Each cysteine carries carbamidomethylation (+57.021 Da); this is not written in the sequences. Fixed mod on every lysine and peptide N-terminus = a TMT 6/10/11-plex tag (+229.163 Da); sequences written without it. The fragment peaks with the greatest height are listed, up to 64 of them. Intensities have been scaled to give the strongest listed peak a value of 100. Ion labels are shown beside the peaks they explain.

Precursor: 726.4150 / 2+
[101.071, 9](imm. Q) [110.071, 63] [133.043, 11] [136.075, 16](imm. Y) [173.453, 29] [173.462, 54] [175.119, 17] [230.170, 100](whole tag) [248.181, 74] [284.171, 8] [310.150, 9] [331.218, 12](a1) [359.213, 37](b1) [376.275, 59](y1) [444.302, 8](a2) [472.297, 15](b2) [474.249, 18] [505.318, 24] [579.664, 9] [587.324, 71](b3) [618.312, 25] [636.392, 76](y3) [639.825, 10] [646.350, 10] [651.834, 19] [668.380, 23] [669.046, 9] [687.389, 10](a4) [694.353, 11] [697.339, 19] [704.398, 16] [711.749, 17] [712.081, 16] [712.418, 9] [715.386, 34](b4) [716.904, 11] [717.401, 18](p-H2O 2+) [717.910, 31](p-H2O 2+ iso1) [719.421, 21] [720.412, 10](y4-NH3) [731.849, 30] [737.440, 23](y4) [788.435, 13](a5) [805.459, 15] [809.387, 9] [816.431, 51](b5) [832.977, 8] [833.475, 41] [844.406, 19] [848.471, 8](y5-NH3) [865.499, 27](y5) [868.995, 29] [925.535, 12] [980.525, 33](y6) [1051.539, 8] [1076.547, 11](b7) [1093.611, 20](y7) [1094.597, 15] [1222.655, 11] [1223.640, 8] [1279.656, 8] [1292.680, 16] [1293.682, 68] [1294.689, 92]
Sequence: EIDQTPYK (secure)
PTMs: only the fixed ones
Formula: C60[13C]8H108N12[15N]2O20
Precursor error: +5.6 ppm
Matched intensity: 43%
Cleavages seen: 6 of 7
From protein: Aldehyde oxidase (AOX1, Q06278)
Protein positions: 958-965
Observed mass: 1450.815 Da

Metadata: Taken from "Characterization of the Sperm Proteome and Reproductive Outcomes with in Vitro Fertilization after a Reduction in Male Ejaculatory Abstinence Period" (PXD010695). Source species: Homo sapiens. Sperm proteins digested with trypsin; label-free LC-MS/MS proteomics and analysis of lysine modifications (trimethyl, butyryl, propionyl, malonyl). The sample: material: sperm from semen; clinical group: normal. enzyme=trypsin. The instrument was Orbitrap Fusion, and the fragmentation method was HCD.